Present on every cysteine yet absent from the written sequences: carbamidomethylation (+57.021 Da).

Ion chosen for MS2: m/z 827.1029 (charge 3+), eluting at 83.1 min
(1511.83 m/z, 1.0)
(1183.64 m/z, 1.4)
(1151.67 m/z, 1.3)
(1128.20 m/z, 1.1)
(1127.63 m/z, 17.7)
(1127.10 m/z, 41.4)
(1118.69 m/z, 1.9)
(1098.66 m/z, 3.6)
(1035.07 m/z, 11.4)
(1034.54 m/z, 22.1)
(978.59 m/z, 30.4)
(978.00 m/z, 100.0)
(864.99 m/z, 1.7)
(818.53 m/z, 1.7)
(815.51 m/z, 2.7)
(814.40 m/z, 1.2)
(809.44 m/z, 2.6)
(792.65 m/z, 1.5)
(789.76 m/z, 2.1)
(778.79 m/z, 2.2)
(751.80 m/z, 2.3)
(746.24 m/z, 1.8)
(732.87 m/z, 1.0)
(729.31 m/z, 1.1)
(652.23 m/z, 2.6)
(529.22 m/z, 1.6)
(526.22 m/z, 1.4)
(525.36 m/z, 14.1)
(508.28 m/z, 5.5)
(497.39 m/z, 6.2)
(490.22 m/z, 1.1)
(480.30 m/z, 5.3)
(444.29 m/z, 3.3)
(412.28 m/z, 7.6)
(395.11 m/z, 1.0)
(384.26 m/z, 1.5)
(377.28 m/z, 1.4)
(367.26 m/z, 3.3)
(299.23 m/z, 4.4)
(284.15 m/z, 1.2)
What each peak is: 444.29 y4 | 778.79 y14^2 | 978.00 y18^2 | 1034.54 y19^2 | 1098.66 y20^2 | 1127.10 y21^2 | 751.80 y21^3 | 789.76 y22^3 | 412.28 b4 | 525.36 b5 | 508.28 b5-NH3 | 497.39 a5 | 526.22 b5 M+1
Candidate peptides: {"LLGQLPETAVSGSYYEQAKPTVK": "90%"}
Calculated mass: 2478.3006 Da; Mass error: -5.5 ppm; Explained intensity: 67%; Cleavages seen: 7 of 22; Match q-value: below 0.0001; Organism: Prymnesium parvum; Observed mass: 2478.287 Da; Residues the ladder does not order: P6-A9, V10-K19, P20-K23

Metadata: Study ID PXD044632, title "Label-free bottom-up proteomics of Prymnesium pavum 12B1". organism=Prymnesium parvum. The sample: strain: 12B1; material: lyophilized cell pellet; extract: tryptic peptides (urea/SDS lysate). Digest: trypsin. Instrument: Orbitrap Fusion (fragmentation by CID). Fragment tolerance: 0.5 m/z.